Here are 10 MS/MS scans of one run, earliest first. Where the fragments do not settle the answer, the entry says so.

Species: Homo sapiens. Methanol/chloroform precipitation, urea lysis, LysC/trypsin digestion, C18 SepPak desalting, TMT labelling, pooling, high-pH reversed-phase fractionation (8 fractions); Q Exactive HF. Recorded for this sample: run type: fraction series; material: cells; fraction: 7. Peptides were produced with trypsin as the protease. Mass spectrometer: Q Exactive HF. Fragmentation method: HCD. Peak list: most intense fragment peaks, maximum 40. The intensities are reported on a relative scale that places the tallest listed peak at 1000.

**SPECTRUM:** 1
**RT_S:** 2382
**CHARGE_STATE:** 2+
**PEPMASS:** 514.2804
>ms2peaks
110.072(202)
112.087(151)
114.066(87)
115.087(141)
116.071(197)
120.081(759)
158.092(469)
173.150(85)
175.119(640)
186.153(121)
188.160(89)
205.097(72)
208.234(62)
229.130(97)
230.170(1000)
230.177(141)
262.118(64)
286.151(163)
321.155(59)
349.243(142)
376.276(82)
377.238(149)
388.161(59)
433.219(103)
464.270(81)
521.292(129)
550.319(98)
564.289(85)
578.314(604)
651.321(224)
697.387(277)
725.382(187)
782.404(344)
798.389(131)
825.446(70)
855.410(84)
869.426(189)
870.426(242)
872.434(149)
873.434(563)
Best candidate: [+229.1629]-FSGGFGAR
Reliability: 99%
Peaks accounted for:
175.119,y1
564.289,y6
651.321,y7
377.238,b1
464.270,b2
521.292,b3
578.314,b4
725.382,b5
782.404,b6
158.092,y1-17
229.130,y2-17
286.151,y3-17
433.219,y4-17
349.243,a1
550.319,a4
697.387,a5
205.097,int GF
262.118,int GGF
112.087,immonium R-17
120.081,immonium F
230.170,intact tag

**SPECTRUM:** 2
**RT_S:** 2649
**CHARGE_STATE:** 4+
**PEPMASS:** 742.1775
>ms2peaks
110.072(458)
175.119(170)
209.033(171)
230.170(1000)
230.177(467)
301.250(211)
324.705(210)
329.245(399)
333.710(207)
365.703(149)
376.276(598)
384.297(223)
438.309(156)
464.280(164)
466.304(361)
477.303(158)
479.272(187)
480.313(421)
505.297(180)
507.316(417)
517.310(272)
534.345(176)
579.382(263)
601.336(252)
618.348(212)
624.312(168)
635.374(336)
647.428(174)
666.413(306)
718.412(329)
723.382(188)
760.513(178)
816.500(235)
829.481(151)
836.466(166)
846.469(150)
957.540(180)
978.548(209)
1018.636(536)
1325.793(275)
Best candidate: [+229.1629]-TK[+229.1629]VMDVHDGK[+229.1629]VVSTHEQVLR
Reliability: 60%
Lower-ranked matches: something else - 40%
Peaks accounted for:
175.119,y1
517.310,b5^2
635.374,b7^2
110.072,immonium H
230.170,intact tag

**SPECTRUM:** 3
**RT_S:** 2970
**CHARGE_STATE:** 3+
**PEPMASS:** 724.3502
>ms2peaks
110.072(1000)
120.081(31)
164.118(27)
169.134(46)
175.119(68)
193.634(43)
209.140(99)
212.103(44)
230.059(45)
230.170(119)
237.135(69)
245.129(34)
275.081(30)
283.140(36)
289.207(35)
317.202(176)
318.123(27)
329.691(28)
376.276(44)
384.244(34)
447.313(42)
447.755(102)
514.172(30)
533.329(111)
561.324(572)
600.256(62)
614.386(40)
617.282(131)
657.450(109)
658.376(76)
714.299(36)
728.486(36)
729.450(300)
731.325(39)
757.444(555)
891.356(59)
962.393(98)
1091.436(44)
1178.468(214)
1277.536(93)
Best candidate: [+229.1629]-SPFPVHVSEAC[+57.0215]NPNAC[+57.0215]R
Reliability: 99%
Peaks accounted for:
175.119,y1
617.282,y5
731.325,y6
891.356,y7
962.393,y8
1091.436,y9
1178.468,y10
1277.536,y11
317.202,b1
561.324,b3
658.376,b4
757.444,b5
447.755,b6^2
318.123,y2-17
600.256,y5-17
714.299,y6-17
289.207,a1
533.329,a3
729.450,a5
209.140,int VH-28
212.103,int NP
237.135,int VH
245.129,int PF
275.081,int C[+57.0215]N
283.140,int PNA
110.072,immonium H
120.081,immonium F
230.170,intact tag

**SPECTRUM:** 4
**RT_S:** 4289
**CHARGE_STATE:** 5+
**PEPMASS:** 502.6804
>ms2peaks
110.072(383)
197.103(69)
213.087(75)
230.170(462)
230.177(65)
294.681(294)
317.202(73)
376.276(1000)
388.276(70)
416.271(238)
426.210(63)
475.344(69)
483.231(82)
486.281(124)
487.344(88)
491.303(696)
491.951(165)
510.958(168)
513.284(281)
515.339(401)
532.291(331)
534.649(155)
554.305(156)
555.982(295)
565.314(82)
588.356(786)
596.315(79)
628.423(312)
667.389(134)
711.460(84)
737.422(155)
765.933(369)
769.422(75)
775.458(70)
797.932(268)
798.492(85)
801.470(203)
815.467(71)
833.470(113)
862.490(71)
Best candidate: [+229.1629]-SVVLM[+15.9949]SHLGRPDGVPMPDK[+229.1629]
Reliability: 99%
Peaks accounted for:
376.276,y1
491.303,y2
588.356,y3
294.681,y3^2
317.202,b1
416.271,b2
515.339,b3
628.423,b4
775.458,b5
862.490,b6
769.422,b12^2
513.284,b12^3
797.932,b13^2
532.291,b13^3
565.314,b14^3
711.460,b5-64
798.492,b6-64
388.276,a2
487.344,a3
213.087,int PD
426.210,int GRPD
110.072,immonium H
230.170,intact tag

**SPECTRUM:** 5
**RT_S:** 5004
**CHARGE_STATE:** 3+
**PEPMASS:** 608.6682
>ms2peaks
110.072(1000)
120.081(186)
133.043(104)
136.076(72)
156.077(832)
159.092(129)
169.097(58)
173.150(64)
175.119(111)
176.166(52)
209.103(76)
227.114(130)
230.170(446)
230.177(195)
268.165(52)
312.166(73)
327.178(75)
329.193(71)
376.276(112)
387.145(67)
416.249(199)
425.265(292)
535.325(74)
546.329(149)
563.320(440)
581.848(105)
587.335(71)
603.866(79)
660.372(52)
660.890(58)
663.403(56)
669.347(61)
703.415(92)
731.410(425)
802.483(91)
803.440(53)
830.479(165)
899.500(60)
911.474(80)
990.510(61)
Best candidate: [+229.1629]-K[+229.1629]FDIEAWM[+15.9949]PGR
Reliability: 99%
Peaks accounted for:
175.119,y1
329.193,y3
425.265,b3^2
546.329,b5^2
581.848,b6^2
312.166,y3-17
669.347,y6-64
911.474,y8-64
587.335,parent-64^3
120.081,immonium F
159.092,immonium W
230.170,intact tag

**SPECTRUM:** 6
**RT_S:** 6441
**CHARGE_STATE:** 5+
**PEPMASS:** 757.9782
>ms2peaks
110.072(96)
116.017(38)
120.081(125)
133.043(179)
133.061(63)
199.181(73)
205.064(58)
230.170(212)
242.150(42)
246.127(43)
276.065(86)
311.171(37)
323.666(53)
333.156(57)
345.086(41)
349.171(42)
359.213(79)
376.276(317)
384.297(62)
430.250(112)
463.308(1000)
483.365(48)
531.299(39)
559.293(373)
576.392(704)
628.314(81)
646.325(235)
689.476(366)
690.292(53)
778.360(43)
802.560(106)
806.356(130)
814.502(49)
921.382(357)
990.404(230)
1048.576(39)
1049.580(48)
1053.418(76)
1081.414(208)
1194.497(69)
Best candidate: [+229.1629]-EAESC[+57.0215]DC[+57.0215]LQGFQLTHSLGGGTGSGM[+15.9949]GTLLISK[+229.1629]
Reliability: 65%
Lower-ranked matches: [+229.1629]-EAESC[+57.0215]DC[+57.0215]LQGFQLTHSLGGGTGSGM[+15.9949]GTLLLSK[+229.1629] - 25%
Mass alone cannot separate the I and L versions.
Peaks accounted for for the first candidate:
376.276,y1
463.308,y2
576.392,y3
689.476,y4
802.560,y5
359.213,b1
430.250,b2
559.293,b3
646.325,b4
806.356,b5
921.382,b6
1081.414,b7
1194.497,b8
628.314,b4-18
531.299,a3
778.360,a5
1053.418,a7
205.064,int GM[+15.9949]
242.150,int LQ
276.065,int C[+57.0215]D
333.156,int QGF
110.072,immonium H
120.081,immonium F
133.043,immonium C(cam)
230.170,intact tag

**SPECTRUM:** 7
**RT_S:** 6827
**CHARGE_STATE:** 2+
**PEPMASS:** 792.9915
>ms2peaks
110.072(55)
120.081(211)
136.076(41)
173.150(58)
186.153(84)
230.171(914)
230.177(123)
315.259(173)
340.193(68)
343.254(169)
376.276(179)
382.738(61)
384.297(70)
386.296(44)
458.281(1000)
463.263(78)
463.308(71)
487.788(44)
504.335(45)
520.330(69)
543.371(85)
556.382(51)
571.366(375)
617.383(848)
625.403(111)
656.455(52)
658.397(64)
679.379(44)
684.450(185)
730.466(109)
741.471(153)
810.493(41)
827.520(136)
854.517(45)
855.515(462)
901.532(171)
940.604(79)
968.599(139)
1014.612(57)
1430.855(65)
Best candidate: [+229.1629]-LDLLGNLPGSK[+229.1629]
Reliability: 99%
Peaks accounted for:
376.276,y1
463.308,y2
520.330,y3
617.383,y4
730.466,y5
901.532,y7
1014.612,y8
343.254,b1
458.281,b2
571.366,b3
684.450,b4
741.471,b5
855.515,b6
968.599,b7
315.259,a1
543.371,a3
656.455,a4
827.520,a6
940.604,a7
230.171,intact tag

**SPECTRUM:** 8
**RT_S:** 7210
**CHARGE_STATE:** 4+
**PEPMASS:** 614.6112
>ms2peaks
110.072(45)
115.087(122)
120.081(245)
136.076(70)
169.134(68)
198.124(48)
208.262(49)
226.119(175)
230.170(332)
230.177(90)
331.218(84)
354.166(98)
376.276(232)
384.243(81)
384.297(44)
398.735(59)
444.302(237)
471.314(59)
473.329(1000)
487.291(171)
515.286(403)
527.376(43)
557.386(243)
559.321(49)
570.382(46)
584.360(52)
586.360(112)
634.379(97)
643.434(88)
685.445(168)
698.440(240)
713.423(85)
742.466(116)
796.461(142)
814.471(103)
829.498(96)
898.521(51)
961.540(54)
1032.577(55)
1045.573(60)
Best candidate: [+229.1629]-TILQGSSEGTGLSALLPQPK[+229.1629]
Reliability: 99%
Peaks accounted for:
376.276,y1
473.329,y2
698.440,y4
331.218,b1
444.302,b2
557.386,b3
685.445,b4
742.466,b5
829.498,b6
1045.573,b8
584.360,y3-17
898.521,b7-18
198.124,int PQ-28
226.119,int PQ
230.170,intact tag

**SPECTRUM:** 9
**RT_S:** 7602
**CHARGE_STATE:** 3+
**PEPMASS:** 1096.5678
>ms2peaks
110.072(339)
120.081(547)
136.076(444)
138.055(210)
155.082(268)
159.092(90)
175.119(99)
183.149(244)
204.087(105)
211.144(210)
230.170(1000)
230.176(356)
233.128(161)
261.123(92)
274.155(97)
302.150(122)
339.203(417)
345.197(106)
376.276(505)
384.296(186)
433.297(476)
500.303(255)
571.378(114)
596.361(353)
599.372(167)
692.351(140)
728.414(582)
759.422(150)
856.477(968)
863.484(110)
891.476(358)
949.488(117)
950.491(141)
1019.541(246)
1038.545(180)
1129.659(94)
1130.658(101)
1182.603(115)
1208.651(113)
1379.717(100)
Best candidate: [+229.1629]-VGNVEYFGLGNSPGFPLQYYPYYGK[+229.1629]
Reliability: 99%
Peaks accounted for:
376.276,y1
433.297,y2
596.361,y3
759.422,y4
856.477,y5
1019.541,y6
1182.603,y7
500.303,b3
599.372,b4
728.414,b5
891.476,b6
1038.545,b7
1208.651,b9
1379.717,b11
571.378,a4
863.484,a6
155.082,int PG
183.149,int PL-28
211.144,int PL
233.128,int YP-28
261.123,int YP
302.150,int PGF
339.203,int PLQ
120.081,immonium F
136.076,immonium Y
230.170,intact tag

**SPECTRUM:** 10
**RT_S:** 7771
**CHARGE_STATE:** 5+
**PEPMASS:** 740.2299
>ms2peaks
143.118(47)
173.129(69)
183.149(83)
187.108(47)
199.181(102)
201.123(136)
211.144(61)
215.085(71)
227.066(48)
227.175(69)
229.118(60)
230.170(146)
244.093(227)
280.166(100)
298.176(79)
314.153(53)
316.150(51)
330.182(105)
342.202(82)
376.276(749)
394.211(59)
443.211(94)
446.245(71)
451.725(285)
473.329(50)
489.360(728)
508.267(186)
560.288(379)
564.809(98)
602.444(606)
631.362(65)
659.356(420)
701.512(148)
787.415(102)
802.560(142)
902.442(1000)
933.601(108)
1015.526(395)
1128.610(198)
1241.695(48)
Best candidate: [+229.1629]-SENVQDLLLLDVTPLSLGIETAGGVMTVLIK[+229.1629]
Reliability: 90%
Peaks accounted for:
376.276,y1
489.360,y2
602.444,y3
701.512,y4
802.560,y5
933.601,y6
446.245,b2
560.288,b3
659.356,b4
787.415,b5
902.442,b6
1015.526,b7
1128.610,b8
1241.695,b9
631.362,a4
173.129,int VT-28
183.149,int PL-28
199.181,int LL-28
201.123,int VT
211.144,int PL
227.175,int LL
229.118,int DL
244.093,int EN
280.166,int VTP-18
298.176,int VTP
316.150,int DVT
342.202,int DLL
230.170,intact tag